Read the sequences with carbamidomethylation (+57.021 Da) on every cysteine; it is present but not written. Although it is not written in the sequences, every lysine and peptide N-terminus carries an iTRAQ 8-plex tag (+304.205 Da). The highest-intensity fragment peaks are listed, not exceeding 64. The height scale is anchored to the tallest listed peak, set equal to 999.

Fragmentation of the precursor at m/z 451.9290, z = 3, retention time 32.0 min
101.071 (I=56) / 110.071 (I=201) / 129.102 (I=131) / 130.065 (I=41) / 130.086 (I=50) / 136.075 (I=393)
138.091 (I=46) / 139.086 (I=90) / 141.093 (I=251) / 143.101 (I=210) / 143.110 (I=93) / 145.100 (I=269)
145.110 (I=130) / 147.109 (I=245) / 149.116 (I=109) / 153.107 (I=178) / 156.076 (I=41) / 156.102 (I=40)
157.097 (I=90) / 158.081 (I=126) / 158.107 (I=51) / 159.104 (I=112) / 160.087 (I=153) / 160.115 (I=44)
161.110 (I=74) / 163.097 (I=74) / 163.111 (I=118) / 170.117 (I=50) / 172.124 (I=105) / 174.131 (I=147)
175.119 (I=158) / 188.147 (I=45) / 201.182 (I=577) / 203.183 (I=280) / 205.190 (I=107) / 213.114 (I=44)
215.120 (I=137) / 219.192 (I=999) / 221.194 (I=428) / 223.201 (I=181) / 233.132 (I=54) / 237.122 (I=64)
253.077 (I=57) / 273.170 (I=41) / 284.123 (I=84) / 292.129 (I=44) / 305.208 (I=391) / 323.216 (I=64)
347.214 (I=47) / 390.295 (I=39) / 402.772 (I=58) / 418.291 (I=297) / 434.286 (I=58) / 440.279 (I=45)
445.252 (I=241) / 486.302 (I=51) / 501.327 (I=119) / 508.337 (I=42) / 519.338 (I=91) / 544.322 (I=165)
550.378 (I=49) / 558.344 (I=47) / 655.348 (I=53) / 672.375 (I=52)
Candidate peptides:
* ITYQVGVNR | 0.99
PTMs: only the fixed ones
Calculated mass: 1352.7719 Da
Precursor mass error: -5.0 ppm
Share of listed intensity explained: 19%
Bonds covered: 6 of 8
Specificity: one end was not made by the enzyme
Marked peaks:
m/z 175.119: y1 +R
m/z 445.252: y4 +GVN
m/z 544.322: y5 +V
m/z 672.375: y6 +Q
m/z 418.291: b1 +I
m/z 519.338: b2 +T
m/z 655.348: y6-NH3
m/z 501.327: b2-H2O
m/z 390.295: a1
m/z 101.071: Imm-Q
m/z 136.075: Imm-Y

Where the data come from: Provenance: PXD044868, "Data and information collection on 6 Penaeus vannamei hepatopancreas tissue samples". This sample is of Penaeus vannamei origin. Digest: trypsin. Measurements were performed with Q Exactive HF as the instrument.